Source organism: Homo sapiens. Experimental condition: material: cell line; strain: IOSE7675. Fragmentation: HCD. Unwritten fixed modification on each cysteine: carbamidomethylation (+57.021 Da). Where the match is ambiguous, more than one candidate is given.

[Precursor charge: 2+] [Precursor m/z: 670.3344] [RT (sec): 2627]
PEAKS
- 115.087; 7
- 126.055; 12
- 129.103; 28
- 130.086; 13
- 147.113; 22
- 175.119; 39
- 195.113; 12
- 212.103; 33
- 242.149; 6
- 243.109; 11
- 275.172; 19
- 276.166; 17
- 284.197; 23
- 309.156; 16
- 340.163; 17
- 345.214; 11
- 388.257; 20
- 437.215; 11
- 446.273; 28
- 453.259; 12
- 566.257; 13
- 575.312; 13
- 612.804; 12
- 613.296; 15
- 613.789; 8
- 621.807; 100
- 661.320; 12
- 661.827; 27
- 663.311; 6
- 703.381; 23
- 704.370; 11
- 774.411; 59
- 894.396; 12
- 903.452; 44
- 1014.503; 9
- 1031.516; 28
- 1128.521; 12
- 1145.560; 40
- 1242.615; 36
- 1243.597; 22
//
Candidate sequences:
  PPNQEAQEAVTR - very high
Mods: none
Chemical formula: C55H90N18O21
Calculated monoisotopic mass: 1338.6528 Da
Precursor mass error: +1.1 ppm
Explained intensity: 72%
Cleavages seen: 10 of 11
Source protein: Plectin (PLEC, Q15149)
Taxon: Homo sapiens
Peak identities: y1 175.119; b2 195.113; int. PN 212.103; int. NQ 243.109; y2 276.166; b3 309.156; int. PNQ 340.163; b4 437.215; y4 446.273; b5 566.257; y5 575.312; y11-H2O 2+ 612.804; y11-NH3 2+ 613.296; y11 2+ 621.807; parent-NH3 2+ 661.827; y6 703.381; y7 774.411; b8 894.396; y8 903.452; y9 1031.516; y10-NH3 1128.521; y10 1145.560; y11 1242.615